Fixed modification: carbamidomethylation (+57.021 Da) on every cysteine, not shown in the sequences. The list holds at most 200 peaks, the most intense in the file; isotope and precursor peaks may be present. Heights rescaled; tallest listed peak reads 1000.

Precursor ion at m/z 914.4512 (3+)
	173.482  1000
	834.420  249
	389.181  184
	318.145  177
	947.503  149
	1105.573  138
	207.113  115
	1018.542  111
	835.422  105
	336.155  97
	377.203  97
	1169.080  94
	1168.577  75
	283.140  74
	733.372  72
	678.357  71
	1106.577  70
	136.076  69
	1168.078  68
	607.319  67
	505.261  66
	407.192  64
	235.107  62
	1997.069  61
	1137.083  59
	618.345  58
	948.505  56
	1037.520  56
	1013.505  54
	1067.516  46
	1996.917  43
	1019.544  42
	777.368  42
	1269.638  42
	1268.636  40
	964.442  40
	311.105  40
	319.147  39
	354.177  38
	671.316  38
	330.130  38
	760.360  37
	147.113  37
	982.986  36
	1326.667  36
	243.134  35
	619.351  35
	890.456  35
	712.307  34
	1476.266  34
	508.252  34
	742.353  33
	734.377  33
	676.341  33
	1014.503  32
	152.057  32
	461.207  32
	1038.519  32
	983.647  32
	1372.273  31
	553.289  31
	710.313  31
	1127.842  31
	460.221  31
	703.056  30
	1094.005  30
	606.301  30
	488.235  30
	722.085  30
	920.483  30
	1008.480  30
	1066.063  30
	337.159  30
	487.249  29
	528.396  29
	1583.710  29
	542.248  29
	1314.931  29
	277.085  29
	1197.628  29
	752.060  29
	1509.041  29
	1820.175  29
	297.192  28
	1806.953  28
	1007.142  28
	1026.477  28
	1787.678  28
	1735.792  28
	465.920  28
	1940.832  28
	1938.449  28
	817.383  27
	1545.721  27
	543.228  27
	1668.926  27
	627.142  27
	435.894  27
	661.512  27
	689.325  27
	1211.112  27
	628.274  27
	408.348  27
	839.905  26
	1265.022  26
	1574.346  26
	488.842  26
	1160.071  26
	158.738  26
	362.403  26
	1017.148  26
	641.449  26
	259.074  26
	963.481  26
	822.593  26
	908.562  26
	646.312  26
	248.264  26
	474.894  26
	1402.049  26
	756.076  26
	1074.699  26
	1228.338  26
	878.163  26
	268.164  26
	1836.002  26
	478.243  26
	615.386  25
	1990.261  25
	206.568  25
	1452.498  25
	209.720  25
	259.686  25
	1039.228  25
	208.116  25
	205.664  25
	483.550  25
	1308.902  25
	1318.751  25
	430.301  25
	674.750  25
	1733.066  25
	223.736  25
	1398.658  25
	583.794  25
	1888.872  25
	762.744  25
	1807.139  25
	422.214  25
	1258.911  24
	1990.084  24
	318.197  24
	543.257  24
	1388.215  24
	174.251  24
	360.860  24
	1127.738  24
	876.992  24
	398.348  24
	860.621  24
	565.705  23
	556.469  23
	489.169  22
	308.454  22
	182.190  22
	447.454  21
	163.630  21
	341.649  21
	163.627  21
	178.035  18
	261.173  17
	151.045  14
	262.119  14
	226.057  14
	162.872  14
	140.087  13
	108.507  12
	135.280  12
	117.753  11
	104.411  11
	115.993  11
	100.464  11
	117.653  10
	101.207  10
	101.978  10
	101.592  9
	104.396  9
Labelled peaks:
y_1 +K	147.113
y_3 +TE	377.203
y_4 +Q	505.261
y_5 +I	618.345
y_6 +D	733.372
y_7 +T	834.420
y_8 +L	947.503
y_9 +A	1018.542
y_10 +S	1105.573
y_10(2+)	553.289
y_11 +Y	1268.636
y_22(2+)	1168.078
b_2 +AY	235.107
b_3 +T	336.155
b_4 +A	407.192
b_7 +PGQ	689.325
b_8 +A	760.360
b_9 +G	817.383
b_11 +PV	1013.505
b_13 +AL	1197.628
b_14 +E	1326.667
y_4-18	487.249
y_4-17	488.235
y_18-17(2+)	982.986
b_3-18	318.145
b_4-18	389.181
b_7-18	671.316
b_8-18	742.353
b_12-17	1067.516
a_2	207.113
LE internal	243.134
EM[Oxidation]-18 internal	259.074
PVA internal	268.164
EM[Oxidation] internal	277.085
PGQ internal	283.140
M[Oxidation]Y internal	311.105
APGQ internal	354.177
ALEM[Oxidation] internal	461.207
PGQAGP internal	508.252
immonium Y	136.076
a_2 iso1	208.116
b_3-18 iso1	319.147
b_3 iso1	337.159
y_5 iso1	619.351
y_6 iso1	734.377
y_7 iso1	835.422
y_8 iso1	948.505
b_11 iso1	1014.503
y_9 iso1	1019.544
y_10 iso1	1106.577
y_22(2+) iso1	1168.577
y_22(2+) iso2	1169.080
y_11 iso1	1269.638
Matches: {"AYTAPGQAGPVALEM[Oxidation]YSALTDIQTEK": 0.99}
Mods: oxidation on M15
Elemental formula: C120H189N29O42S
Mass error: +1.9 ppm
Explained intensity: 42%
Cleavages seen: 19 of 25
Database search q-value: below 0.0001
From protein: Branched-chain-amino-acid aminotransferase (CHLRE_05g245900v5, A0A2K3DS60)
Taxon: Chlamydomonas reinhardtii
Residues the ladder does not order: A1-Y2, P5-Q7, P10-V11, A12-L13, T24-E25

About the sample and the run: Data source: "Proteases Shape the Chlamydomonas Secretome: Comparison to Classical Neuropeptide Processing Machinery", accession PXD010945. Organism of origin: Chlamydomonas reinhardtii. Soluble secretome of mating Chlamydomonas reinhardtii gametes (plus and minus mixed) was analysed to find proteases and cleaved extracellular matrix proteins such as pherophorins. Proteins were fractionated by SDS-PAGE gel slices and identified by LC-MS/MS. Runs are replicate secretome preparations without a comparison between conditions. Sample details: material: soluble secretome of mating gametes; extract: SDS-PAGE gel slice, tryptic digest. The peptides come from proteins digested with trypsin. The mass spectrometer used was Orbitrap Fusion, with HCD as the fragmentation method.